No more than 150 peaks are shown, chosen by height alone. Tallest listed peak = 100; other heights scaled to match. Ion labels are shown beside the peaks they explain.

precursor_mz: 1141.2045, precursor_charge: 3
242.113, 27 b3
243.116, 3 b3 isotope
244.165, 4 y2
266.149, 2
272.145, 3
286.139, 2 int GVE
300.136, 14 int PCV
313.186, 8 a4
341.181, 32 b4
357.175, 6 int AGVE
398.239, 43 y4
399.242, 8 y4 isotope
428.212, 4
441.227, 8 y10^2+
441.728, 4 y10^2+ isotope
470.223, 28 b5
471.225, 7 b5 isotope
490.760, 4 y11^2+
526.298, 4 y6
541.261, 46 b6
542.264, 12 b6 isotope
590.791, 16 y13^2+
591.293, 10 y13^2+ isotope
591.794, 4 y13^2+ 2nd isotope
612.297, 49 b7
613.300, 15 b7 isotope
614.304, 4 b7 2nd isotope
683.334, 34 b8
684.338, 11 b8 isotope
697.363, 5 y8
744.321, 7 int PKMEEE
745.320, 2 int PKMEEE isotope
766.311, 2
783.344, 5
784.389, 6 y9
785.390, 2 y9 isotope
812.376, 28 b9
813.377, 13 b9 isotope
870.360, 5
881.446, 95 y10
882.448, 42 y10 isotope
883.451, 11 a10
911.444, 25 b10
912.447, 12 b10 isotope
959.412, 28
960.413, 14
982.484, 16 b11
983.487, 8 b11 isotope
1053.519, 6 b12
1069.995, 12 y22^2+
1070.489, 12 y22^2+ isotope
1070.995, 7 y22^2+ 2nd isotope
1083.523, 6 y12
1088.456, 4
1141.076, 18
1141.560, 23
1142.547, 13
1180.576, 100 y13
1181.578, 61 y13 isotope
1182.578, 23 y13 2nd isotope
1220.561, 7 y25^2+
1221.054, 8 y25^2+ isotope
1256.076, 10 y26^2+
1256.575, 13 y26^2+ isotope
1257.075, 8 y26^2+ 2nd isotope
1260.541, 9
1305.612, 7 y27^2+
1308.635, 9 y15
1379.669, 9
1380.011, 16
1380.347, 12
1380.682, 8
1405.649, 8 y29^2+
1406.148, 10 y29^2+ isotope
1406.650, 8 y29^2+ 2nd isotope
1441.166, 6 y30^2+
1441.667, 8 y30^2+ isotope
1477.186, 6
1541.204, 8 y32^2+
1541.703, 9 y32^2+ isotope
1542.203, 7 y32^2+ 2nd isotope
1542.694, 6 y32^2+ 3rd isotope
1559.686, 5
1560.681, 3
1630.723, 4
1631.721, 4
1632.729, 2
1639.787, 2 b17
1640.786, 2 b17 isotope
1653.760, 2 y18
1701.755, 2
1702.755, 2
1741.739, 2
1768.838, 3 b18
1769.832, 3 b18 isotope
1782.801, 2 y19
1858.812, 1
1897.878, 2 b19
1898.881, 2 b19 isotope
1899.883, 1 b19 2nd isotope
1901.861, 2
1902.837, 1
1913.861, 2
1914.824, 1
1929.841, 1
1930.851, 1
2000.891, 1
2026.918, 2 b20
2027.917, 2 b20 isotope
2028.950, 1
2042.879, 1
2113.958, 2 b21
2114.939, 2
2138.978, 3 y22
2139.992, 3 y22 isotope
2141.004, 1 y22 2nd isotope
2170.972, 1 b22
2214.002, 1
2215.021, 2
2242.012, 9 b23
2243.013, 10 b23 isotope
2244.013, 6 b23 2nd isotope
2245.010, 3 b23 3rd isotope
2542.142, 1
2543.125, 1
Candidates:
1. (+42.01)-AAGVEAAAEVAATEPKMEEESGAPCVPSGNGAPGPK (prob. 0.99)
Elemental formula: C143H229N39O54S2; Monoisotopic mass: 3420.5814 Da; Mass error: +3.0 ppm; Explained intensity: 83%; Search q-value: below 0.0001; Source protein: Heterogeneous nuclear ribonucleoprotein M (Hnrnpm, Q9D0E1); Location: 2-37; Protein's organism: Mus musculus; Neutral mass: 3420.592 Da; Stretches of unproven order: A1-G3, T13-E14, P15-M17, G29-N30, G31-A32, P33-G34, P35-K36

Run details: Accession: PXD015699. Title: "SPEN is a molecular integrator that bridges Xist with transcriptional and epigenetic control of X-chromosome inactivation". Material from Mus musculus was analysed. Recorded for this sample: material: nuclear extract; extract: GFP-trap immunoprecipitate. Peptides were produced with trypsin as the protease. Note that the data were acquired on Q Exactive HF-X with HCD fragmentation.